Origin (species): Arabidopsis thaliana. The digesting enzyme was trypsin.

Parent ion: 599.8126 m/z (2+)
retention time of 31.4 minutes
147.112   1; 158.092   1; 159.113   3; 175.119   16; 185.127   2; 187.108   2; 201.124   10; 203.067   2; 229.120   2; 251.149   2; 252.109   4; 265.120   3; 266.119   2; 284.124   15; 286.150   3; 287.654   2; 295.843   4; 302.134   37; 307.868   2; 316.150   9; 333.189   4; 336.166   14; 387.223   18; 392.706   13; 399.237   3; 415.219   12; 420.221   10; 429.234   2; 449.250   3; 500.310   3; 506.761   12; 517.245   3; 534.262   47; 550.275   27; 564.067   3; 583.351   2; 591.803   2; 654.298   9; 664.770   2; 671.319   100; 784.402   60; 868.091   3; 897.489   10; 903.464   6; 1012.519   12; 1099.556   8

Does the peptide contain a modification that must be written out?
Nope.

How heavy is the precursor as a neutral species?
M = (m/z − 1.00728) × 2 = 1197.611 Da.

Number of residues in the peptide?
The peptide has 11 residues.

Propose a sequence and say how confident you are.
SVDIINPNGNR
Confidence in the match: 95%

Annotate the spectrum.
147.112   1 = ?; 158.092   1 = y1-NH3; 159.113   3 = a2; 175.119   16 = y1; 185.127   2 = ?; 187.108   2 = b2; 201.124   10 = internal-DI-CO; 203.067   2 = ?; 229.120   2 = internal-DI; 251.149   2 = ?; 252.109   4 = ?; 265.120   3 = ?; 266.119   2 = ?; 284.124   15 = b3-H2O; 286.150   3 = ?; 287.654   2 = ?; 295.843   4 = ?; 302.134   37 = b3; 307.868   2 = ?; 316.150   9 = ?; 333.189   4 = ?; 336.166   14 = y6 2+; 387.223   18 = a4; 392.706   13 = y7 2+; 399.237   3 = ?; 415.219   12 = b4; 420.221   10 = ?; 429.234   2 = ?; 449.250   3 = y8 2+; 500.310   3 = ?; 506.761   12 = y9 2+; 517.245   3 = ?; 534.262   47 = ?; 550.275   27 = ?; 564.067   3 = ?; 583.351   2 = ?; 591.803   2 = ?; 654.298   9 = y6-NH3; 664.770   2 = ?; 671.319   100 = y6; 784.402   60 = y7; 868.091   3 = ?; 897.489   10 = y8; 903.464   6 = ?; 1012.519   12 = y9; 1099.556   8 = ?

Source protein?
(thale cress) hypothetical protein (AT9943_LOCUS22002, A0A7G2FM45), residues 305 to 315; the same sequence is also encoded elsewhere (other genes: 4).